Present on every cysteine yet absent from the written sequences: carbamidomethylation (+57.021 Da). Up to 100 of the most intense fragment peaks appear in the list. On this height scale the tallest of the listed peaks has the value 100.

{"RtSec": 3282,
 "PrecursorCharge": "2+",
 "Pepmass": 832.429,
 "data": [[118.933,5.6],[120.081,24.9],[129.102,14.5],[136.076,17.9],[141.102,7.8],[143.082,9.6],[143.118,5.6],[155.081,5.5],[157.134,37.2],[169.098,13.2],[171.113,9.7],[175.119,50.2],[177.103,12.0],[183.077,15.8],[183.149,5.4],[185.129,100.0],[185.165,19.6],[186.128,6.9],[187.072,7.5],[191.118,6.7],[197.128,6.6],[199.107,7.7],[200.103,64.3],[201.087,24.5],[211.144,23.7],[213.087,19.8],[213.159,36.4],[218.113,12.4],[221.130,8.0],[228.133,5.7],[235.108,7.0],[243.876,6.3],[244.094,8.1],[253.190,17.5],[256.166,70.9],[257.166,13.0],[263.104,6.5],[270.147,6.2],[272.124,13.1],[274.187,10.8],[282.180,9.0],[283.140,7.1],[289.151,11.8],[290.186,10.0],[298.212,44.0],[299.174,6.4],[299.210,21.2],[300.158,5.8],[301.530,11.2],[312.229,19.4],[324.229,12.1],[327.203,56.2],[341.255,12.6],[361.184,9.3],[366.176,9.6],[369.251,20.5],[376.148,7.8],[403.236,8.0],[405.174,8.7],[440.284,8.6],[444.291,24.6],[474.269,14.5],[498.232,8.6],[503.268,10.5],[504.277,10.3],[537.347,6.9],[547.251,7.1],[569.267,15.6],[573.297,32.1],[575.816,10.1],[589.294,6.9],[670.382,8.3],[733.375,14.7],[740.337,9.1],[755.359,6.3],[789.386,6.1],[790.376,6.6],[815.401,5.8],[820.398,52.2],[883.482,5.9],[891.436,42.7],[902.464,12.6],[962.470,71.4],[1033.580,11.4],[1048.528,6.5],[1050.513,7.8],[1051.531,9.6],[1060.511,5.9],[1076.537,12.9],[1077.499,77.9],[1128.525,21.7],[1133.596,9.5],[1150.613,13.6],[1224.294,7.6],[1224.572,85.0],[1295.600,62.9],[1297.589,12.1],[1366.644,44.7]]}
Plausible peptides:
1) LAIAAFDAASCEGLVR (0.99)
Modified residues: only the fixed ones | Matched intensity: 58% | Cleavages seen: 12 of 15 | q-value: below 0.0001 | Order taken from the database: L1-A2, C11-E12, G13-L14
Peak labels:
  120.081 immonium F
  143.082 internal AA
  143.118 internal GL-CO
  157.134 a2
  171.113 internal GL
  175.119 y1
  185.129 b2
  185.165 internal LV-CO
  187.072 internal DA
  213.159 internal LV
  235.108 internal FD-CO
  256.166 internal AIA
  257.166 y2-NH3
  263.104 internal FD
  274.187 y2
  298.212 b3
  300.158 internal EGL
  327.203 internal AIAA
  341.255 a4
  369.251 b4
  403.236 internal IAAF
  405.174 internal AAFD
  440.284 b5
  444.291 y4
  733.375 y6
  820.398 y7
  891.436 y8
  962.470 y9
  1077.499 y10
  1224.572 y11
  1295.600 y12
  1366.644 y13

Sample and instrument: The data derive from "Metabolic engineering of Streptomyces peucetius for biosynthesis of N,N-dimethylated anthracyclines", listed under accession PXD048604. The sample material stems from Streptomyces peucetius subsp. caesius. The protein sample was treated with trypsin for digestion. Acquired on Q Exactive HF with HCD.